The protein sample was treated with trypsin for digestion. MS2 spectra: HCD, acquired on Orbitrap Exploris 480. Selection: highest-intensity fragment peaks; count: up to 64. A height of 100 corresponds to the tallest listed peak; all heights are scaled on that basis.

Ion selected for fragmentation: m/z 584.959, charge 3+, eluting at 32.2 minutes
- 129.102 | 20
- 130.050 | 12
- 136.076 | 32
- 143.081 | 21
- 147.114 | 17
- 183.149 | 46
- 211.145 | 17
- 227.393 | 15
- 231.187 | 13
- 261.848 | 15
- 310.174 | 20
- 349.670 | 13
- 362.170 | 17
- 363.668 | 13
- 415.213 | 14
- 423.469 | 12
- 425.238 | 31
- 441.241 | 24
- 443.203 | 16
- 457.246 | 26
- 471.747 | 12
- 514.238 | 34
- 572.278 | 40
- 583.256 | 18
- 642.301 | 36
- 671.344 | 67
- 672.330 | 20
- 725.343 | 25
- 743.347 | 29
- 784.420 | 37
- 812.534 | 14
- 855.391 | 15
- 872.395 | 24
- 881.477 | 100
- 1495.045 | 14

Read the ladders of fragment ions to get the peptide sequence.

Since the precursor at m/z 584.959 has charge 3+, its neutral mass is 1751.855 Da.

For the y series, read from the C-terminus and start from water plus a proton (19.018):
y1 147.114: +128.096 = K
y2 310.174: +163.060 = Y
y3 457.246: +147.072 = F
y4 572.278: +115.032 = D
y5 671.344: +99.066 = V
y6 784.420: +113.076 = L/I
y7 881.477: +97.057 = P
Subtracting the last y ion from MH+: 871.39 = a gap of unknown composition

Reading from the N-terminal end, the b series starts at a proton (1.007):
b2 143.081: +142.074 = maybe A + A
b4 443.203: +300.122 = maybe H + Y, or N + W; order not shown
b5 514.238: +71.035 = A
b6 642.301: +128.063 = Q
b7 743.347: +101.046 = T
b8 872.395: +129.048 = E

Combined: (142.074 Da)(300.122 Da)AQTEPLVDFYK. These steps give only the mass of each gap. Each L may be isoleucine.

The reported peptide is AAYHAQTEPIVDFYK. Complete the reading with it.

142.074 = AA (calculated 142.074)
300.122 = YH (calculated 300.122)
The whole peptide comes to 1751.852 Da, against 1751.855 measured.

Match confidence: 0.99
Peak assignments:
  881.477 y7
  671.344 y5
  183.149 internal-PI-CO
  572.278 y4
  784.420 y6
  642.301 b6
  514.238 b5
  136.076 immonium Y
  425.238 internal-PIVD
  743.347 b7
  457.246 y3
  725.343 b7-H2O
  441.241 y7++
  872.395 b8
  143.081 b2
  310.174 y2
  129.102 y1-H2O
  147.114 y1
  362.170 internal-VDF
  211.145 internal-PI
  443.203 b4
  363.668 b7-NH3++